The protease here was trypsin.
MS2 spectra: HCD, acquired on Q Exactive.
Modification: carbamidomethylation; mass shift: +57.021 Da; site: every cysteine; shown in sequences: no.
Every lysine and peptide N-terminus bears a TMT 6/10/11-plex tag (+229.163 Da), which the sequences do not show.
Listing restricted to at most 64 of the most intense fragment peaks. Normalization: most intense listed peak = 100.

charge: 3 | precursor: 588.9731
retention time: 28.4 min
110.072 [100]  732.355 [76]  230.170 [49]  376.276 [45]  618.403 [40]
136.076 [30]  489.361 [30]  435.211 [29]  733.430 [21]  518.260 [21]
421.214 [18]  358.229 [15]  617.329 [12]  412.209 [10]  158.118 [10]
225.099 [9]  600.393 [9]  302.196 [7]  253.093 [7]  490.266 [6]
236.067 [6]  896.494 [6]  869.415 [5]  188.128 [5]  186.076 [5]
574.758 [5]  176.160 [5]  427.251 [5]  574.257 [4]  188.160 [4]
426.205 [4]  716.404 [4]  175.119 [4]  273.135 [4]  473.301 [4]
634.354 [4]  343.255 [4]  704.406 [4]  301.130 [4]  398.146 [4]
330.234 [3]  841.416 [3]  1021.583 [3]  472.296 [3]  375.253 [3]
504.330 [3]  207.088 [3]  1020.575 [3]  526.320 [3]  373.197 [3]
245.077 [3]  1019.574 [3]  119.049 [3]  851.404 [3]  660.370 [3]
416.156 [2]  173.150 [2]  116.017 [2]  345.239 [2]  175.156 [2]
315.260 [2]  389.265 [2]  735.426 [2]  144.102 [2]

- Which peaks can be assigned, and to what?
  imm(H): 110.072
b4+: 732.355
cleaved tag: 230.170
y1+: 376.276
y3+: 618.403
imm(Y): 136.076
y2+: 489.361
b5++: 435.211
y4+: 733.430
b2+: 518.260
b1+: 358.229
b3+: 617.329
int(DH-CO): 225.099
y3-H2O+: 600.393
int(DH): 253.093
a2+: 490.266
y5+: 896.494
b5+: 869.415
b7++ iso1: 574.758
b7++: 574.257
b5-H2O++: 426.205
y4-NH3+: 716.404
int(HY-CO): 273.135
int(HY): 301.130
a1+: 330.234
a5+: 841.416
int(N(deam)E): 245.077
b5-H2O+: 851.404
int(DHY): 416.156

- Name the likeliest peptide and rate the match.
  1. QCVDHYN(deam)EIK | confident